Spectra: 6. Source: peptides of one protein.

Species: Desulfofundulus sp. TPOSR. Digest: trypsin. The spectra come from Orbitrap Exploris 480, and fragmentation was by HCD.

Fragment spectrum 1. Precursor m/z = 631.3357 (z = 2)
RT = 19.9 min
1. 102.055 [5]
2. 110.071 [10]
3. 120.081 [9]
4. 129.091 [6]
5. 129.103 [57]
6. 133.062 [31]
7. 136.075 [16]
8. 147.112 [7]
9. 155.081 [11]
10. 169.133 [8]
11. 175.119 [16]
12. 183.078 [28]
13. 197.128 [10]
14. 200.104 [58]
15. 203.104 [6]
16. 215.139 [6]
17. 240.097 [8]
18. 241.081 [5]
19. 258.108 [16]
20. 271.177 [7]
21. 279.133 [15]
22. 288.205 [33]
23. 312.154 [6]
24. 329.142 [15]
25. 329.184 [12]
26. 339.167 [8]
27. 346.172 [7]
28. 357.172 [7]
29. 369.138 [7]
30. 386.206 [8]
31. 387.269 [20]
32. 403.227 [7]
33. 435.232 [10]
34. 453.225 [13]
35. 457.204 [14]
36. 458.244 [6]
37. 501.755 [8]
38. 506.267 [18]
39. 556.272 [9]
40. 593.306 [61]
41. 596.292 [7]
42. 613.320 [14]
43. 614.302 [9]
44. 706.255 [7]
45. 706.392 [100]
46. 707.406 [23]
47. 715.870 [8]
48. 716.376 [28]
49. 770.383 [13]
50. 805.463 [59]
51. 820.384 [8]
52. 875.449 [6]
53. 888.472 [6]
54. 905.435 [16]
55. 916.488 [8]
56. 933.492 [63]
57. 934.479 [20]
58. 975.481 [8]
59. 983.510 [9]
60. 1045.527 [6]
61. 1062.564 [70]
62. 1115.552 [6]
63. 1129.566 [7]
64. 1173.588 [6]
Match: AQEQVLSARPY
Match confidence: very high
Next best: none close
Matched peaks: 102.055: immonium E | 136.075: immonium Y | 183.078: b2-NH3 | 200.104: b2 | 240.097: internal-QE-H2O | 258.108: internal-QE | 279.133: y2 | 329.142: b3 | 403.227: y7++ | 435.232: y3 | 457.204: b4 | 506.267: y4 | 556.272: b5 | 593.306: y5 | 706.392: y6 | 805.463: y7 | 916.488: y8-NH3 | 983.510: b9 | 1045.527: y9-NH3 | 1062.564: y9 | 1173.588: y10-NH3

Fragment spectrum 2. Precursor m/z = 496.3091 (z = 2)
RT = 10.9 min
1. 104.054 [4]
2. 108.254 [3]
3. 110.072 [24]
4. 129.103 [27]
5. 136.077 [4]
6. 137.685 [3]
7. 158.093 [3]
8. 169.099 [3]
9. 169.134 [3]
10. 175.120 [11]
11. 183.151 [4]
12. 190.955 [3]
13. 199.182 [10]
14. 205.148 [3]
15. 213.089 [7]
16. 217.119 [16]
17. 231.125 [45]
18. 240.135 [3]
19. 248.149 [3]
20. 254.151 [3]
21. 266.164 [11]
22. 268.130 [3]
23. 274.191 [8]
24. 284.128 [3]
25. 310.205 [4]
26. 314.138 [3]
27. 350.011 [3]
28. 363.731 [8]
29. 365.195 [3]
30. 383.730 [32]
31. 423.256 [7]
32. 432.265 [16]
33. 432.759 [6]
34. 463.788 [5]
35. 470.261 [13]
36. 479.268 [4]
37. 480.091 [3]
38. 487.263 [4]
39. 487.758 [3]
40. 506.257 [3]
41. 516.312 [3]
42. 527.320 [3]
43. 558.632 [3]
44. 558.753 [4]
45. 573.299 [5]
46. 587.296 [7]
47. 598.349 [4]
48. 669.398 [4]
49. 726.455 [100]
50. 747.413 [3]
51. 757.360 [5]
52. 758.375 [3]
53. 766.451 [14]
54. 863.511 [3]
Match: KHPLLEVR
Match confidence: high
Next best: none close
Matched peaks: 110.072: immonium H | 158.093: y1-NH3 | 175.120: y1 | 248.149: b2-H2O | 266.164: b2 | 274.191: y2 | 363.731: y6++ | 423.256: y7-H2O++ | 432.265: y7++ | 516.312: y4 | 726.455: y6 | 863.511: y7

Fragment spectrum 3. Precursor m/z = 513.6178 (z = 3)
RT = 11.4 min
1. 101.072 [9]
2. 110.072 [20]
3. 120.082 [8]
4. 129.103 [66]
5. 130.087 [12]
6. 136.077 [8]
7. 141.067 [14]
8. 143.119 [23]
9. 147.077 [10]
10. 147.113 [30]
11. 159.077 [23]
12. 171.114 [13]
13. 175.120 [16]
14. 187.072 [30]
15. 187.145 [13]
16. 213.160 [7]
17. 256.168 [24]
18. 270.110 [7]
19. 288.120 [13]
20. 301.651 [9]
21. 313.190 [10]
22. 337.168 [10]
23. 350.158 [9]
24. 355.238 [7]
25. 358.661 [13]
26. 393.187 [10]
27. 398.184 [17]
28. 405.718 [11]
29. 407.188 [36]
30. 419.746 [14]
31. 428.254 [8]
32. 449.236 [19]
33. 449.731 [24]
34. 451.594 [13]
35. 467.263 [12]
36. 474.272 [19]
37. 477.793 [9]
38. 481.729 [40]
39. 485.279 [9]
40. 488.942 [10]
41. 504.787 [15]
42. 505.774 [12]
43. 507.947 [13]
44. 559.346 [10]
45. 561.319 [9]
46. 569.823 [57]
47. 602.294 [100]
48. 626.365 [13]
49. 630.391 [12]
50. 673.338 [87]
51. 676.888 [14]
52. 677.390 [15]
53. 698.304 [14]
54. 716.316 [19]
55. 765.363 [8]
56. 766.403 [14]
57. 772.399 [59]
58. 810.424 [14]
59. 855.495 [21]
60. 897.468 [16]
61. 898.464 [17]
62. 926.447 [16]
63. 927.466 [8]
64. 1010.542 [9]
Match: GETIKLSHAQEVAR
Match confidence: very high
Next best: none close
Matched peaks: 101.072: immonium Q | 110.072: immonium H | 159.077: a2 | 175.120: y1 | 187.072: b2 | 270.110: b3-H2O | 288.120: b3 | 405.718: y7++ | 449.236: y8++ | 451.594: y12+++ | 474.272: y4 | 505.774: y9++ | 569.823: y10++ | 626.365: y11++ | 676.888: y12++ | 677.390: y12++ iso1 | 810.424: y7 | 1010.542: y9

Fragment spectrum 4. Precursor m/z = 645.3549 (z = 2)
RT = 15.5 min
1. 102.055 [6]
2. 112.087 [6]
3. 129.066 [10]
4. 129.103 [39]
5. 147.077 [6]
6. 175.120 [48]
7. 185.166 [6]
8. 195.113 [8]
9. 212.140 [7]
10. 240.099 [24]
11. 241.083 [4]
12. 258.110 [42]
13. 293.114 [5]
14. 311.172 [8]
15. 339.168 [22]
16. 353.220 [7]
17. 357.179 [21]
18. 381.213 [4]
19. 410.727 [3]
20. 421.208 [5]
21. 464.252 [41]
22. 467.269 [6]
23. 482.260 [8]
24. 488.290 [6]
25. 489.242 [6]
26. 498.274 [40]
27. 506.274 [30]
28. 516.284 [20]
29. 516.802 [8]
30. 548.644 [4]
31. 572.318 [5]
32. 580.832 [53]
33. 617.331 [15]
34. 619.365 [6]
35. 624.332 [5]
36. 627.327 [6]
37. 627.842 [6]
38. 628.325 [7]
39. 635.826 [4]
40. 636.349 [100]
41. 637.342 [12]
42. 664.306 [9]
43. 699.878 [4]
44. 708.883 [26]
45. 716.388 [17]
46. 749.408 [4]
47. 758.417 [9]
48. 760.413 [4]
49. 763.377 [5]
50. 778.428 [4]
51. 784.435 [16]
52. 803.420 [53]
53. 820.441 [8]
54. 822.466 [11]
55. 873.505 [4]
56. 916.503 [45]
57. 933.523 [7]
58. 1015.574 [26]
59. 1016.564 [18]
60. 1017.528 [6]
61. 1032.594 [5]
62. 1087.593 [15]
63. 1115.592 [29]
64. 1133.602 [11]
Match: EQVLSARPYAR
Match confidence: very high
Next best: none close
Matched peaks: 102.055: a1 | 112.087: immonium R-NH3 | 175.120: y1 | 240.099: b2-H2O | 241.083: b2-NH3 | 258.110: b2 | 339.168: b3-H2O | 357.179: b3 | 410.727: y7++ | 467.269: y8++ | 489.242: y4-NH3 | 506.274: y4 | 516.802: y9++ | 572.318: y10-NH3++ | 580.832: y10++ | 628.325: b6 | 636.349: prec-H2O++ | 716.388: y6-NH3 | 784.435: b7 | 803.420: y7-NH3 | 820.441: y7 | 916.503: y8-NH3 | 933.523: y8 | 1015.574: y9-NH3 | 1032.594: y9 | 1087.593: a10 | 1115.592: b10

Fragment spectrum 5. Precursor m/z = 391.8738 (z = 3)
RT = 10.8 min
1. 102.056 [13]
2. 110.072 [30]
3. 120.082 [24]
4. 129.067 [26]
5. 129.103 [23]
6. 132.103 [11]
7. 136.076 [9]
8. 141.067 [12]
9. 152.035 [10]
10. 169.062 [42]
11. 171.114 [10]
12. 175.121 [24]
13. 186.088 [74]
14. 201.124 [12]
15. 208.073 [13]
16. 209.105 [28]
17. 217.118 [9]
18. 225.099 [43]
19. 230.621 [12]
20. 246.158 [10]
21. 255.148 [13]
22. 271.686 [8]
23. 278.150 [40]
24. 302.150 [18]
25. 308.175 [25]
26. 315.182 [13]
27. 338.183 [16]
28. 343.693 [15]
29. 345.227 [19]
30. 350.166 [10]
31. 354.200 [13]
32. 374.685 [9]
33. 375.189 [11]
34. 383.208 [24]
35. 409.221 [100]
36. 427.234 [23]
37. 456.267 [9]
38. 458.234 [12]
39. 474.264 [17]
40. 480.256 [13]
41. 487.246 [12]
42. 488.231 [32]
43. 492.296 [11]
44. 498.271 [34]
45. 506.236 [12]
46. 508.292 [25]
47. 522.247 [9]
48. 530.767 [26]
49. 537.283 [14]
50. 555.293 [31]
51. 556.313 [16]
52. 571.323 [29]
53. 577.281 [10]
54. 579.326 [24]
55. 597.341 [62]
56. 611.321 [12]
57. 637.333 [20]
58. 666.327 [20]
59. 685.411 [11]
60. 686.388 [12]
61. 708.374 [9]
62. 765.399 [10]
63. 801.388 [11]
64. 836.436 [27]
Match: LSHAQEVARY
Match confidence: very high
Next best: none close
Matched peaks: 102.056: immonium E | 110.072: immonium H | 136.076: immonium Y | 201.124: b2 | 338.183: b3 | 374.685: b7-NH3++ | 383.208: b7++ | 409.221: b4 | 487.246: y8++ | 508.292: y4 | 522.247: y9-NH3++ | 530.767: y9++ | 537.283: b5 | 637.333: y5 | 666.327: b6 | 765.399: b7 | 836.436: b8

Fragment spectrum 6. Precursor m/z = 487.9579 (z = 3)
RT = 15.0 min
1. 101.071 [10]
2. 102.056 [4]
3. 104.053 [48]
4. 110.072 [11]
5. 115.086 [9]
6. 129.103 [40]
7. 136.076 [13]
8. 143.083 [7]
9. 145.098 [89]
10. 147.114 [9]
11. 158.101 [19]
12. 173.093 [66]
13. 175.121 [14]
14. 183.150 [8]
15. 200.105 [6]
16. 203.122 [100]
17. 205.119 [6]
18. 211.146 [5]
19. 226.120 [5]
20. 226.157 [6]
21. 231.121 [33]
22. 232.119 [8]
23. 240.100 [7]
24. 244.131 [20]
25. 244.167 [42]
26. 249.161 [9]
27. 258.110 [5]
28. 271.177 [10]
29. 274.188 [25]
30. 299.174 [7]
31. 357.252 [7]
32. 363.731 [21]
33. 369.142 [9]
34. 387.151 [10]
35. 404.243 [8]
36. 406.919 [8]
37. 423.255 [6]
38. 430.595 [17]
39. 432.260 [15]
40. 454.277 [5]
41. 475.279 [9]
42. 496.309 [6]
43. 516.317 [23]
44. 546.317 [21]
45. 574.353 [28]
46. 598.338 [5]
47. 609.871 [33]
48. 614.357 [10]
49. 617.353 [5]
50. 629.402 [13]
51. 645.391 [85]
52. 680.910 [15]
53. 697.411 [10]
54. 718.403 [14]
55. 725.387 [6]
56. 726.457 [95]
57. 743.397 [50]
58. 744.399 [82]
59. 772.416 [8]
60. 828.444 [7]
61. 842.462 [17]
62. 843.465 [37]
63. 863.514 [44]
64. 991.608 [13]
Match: TAAAGVKHPLLEVR
Match confidence: very high
Next best: none close
Matched peaks: 102.056: immonium E | 110.072: immonium H | 115.086: internal-AA-CO | 143.083: internal-AA | 145.098: a2 | 173.093: b2 | 175.121: y1 | 183.150: internal-PL-CO | 200.105: internal-AAG | 211.146: internal-PL | 226.120: b3-H2O | 244.131: b3 | 274.188: y2 | 299.174: internal-AAGV | 363.731: y6++ | 406.919: y11+++ | 423.255: y7-H2O++ | 430.595: y12+++ | 432.260: y7++ | 454.277: y13+++ | 496.309: y8++ | 516.317: y4 | 574.353: y10++ | 609.871: y11++ | 629.402: y5 | 645.391: y12++ | 680.910: y13++ | 718.403: b8-H2O | 726.457: y6 | 863.514: y7 | 991.608: y8

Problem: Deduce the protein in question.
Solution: ATP synthase gamma chain (atpG, A0A1M6HNZ6, Desulfofundulus thermosubterraneus).

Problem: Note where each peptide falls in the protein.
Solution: AQEQVLSARPY (35-45), EQVLSARPYAR (37-47), TAAAGVKHPLLEVR (58-71), KHPLLEVR (64-71), GETIKLSHAQEVAR (138-151), LSHAQEVARY (143-152).

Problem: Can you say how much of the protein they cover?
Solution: The sequence coverage is 42 of 288 residues, equal to 15%.